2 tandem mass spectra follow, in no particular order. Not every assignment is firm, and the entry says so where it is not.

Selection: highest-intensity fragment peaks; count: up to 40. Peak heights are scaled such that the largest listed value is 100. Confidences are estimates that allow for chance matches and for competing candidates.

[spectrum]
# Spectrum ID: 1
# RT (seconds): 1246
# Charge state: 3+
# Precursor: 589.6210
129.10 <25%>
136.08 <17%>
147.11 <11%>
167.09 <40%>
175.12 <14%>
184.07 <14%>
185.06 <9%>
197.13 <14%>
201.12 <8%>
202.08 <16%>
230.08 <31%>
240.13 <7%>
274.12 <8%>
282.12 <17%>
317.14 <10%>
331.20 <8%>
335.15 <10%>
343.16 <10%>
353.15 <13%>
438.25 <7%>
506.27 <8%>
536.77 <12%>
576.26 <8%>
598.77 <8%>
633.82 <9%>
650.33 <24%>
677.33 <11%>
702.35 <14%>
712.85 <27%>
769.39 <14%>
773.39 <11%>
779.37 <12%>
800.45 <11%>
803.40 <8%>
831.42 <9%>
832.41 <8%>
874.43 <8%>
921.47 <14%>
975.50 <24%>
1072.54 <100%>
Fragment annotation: y1 at 175.12; y4 at 506.27; y6 at 650.33; y7 at 779.37; y9 at 975.50; y10 at 1072.54; y10^2+ at 536.77; y11^2+ at 633.82; y12^2+ at 677.33; y13^2+ at 712.85; y14^2+ at 769.39; b2 at 230.08; b3 at 343.16; a2 at 202.08; int PV at 197.13; int SH[+57.0215] at 282.12; int ASH[+57.0215]-18 at 335.15; int ASH[+57.0215] at 353.15; immonium Y at 136.08
Likeliest peptide: NDIASH[+57.0215]PPVEGSYAPR (probable, 90%)

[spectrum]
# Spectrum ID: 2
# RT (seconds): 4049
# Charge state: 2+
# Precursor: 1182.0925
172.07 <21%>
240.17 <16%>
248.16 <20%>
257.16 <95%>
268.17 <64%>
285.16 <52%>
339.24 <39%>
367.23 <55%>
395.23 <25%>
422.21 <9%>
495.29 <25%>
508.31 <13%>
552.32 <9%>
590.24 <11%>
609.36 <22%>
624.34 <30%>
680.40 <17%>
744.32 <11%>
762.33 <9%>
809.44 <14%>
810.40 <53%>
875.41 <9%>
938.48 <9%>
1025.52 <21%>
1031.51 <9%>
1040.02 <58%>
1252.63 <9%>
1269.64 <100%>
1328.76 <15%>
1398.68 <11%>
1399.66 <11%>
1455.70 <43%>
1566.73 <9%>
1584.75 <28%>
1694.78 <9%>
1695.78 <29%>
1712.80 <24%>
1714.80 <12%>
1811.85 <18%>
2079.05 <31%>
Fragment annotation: y2 at 248.16; y3 at 395.23; y4 at 508.31; y5 at 609.36; y6 at 680.40; y7 at 809.44; y8 at 938.48; y9 at 1025.52; y11 at 1269.64; y12 at 1398.68; y13 at 1455.70; y14 at 1584.75; y15 at 1712.80; y19 at 2079.05; y19^2+ at 1040.02; b1 at 172.07; b2 at 285.16; b5 at 552.32; y14-18 at 1566.73; y15-18 at 1694.78; y15-17 at 1695.78; y19-17^2+ at 1031.51; b4-17 at 422.21; a2 at 257.16; int LPG at 268.17; int PGLV at 367.23; int PGLVQ at 495.29; int PFSEE at 590.24; int PGLVQE at 624.34
Likeliest peptide: [+57.0215]-NLPGLVQEGEPFSEEATLFTK (likely, 80%)

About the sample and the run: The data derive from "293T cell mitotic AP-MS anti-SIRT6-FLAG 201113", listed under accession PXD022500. The origin of the sample is Homo sapiens. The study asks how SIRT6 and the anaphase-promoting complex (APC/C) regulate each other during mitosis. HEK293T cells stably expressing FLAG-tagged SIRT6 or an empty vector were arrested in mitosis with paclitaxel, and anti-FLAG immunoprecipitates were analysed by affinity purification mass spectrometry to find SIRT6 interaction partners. The sample: strain: HEK293T; material: cells; treatment: paclitaxel (mitotic arrest); time: mitosis; medium: DMEM with 10% fetal bovine serum; extract: anti-FLAG immunoprecipitation, in-gel digest. The protease used was trypsin. Acquired on Q Exactive HF with HCD.